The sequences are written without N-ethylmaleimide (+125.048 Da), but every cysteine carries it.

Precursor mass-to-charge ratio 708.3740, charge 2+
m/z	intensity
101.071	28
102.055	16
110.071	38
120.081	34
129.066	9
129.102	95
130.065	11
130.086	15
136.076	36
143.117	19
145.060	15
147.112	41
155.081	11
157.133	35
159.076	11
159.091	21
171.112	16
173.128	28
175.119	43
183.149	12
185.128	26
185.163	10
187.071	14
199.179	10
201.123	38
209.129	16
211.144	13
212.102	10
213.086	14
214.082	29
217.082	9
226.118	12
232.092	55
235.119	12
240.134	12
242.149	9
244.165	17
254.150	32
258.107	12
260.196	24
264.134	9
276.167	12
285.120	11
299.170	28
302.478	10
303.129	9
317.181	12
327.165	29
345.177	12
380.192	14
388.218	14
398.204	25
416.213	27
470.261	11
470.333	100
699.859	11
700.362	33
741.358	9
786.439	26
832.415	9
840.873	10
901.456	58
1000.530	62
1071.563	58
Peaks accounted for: 147.112: y1 +K | 260.196: y2 +L | 470.333: y4 +PI | 786.439: y7 +NSD | 901.456: y8 +D | 1000.530: y9 +V | 1071.563: y10 +A | 145.060: b2 +SG | 232.092: b3 +S | 345.177: b4 +L | 416.213: b5 +A | 129.102: y1-H2O | 130.086: y1-NH3 | 214.082: b3-H2O | 327.165: b4-H2O | 398.204: b5-H2O | 317.181: a4 | 388.218: a5 | 699.859: precursor-NH3++
Putative peptide: SGSLAVDNSDPILK (high, 99%)
Chemical formula: C60H102N16O23 | Theoretical neutral mass: 1414.7304 Da | Mass error: +2.2 ppm | Cleavages seen: 9 of 13

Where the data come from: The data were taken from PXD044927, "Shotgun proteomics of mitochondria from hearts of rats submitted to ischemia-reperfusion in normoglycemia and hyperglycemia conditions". The sample was prepared from Rattus norvegicus. Conditions of this sample: material: cardiac mitochondria; treatment: ex vivo ischemia-reperfusion; medium: hyperglycemic Krebs-Henseleit buffer. Protease used: trypsin. Acquisition instrument: Q Exactive HF.